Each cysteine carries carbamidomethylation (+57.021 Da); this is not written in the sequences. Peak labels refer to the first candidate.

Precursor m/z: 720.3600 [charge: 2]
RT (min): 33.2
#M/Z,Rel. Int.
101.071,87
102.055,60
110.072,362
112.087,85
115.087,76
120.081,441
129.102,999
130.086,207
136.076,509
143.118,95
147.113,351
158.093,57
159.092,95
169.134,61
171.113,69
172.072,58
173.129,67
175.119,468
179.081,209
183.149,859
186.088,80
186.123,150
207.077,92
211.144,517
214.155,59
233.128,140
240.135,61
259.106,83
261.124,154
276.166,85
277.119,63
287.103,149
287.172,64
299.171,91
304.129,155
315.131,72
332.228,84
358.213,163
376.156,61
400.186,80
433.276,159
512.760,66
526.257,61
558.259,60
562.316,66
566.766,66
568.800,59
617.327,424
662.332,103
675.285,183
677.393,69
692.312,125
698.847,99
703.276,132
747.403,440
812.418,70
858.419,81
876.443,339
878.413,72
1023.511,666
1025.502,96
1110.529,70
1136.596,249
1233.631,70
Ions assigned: 101.071 Q immonium, 102.055 E immonium, 120.081 F immonium, 129.102 y1-H2O, 130.086 y1-NH3, 136.076 Y immonium, 147.113 y1, 158.093 GQ-CO internal, 179.081 a1, 183.149 PL-CO internal, 186.088 GQ internal, 186.123 GK internal, 207.077 b1, 211.144 PL internal, 259.106 FE-H2O internal, 277.119 FE internal, 287.172 TGK internal, 304.129 b2, 315.131 EGQ internal, 332.228 y3, 358.213 PLF internal, 433.276 y4, 562.316 y5, 568.800 y10²⁺, 617.327 y11²⁺, 747.403 y7, 858.419 y8-H2O, 876.443 y8, 878.413 b7, 1023.511 y9, 1136.596 y10, 1233.631 y11
Top hit: (carb)-YPLFEGQETGKK (near certain, 99%)
Modified residues: carbamylation on the N-terminus
Elemental formula: C65H98N16O21
Bond coverage: 9 of 11
Source protein: Glycine--tRNA ligase (GARS1, P41250)
Residues: 723-734
Species: Homo sapiens
Order not shown by the fragments: G6-Q7, G10-K11

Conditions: Derived from Homo sapiens. The sample: material: lung tissue; clinical group: lung squamous cell carcinoma tumor; method: label-free LC-MS/MS, Q Exactive, basic reversed-phase fractionation; fraction: bRPLC fraction 12. Digested with trypsin. The peptide ions were fragmented by HCD.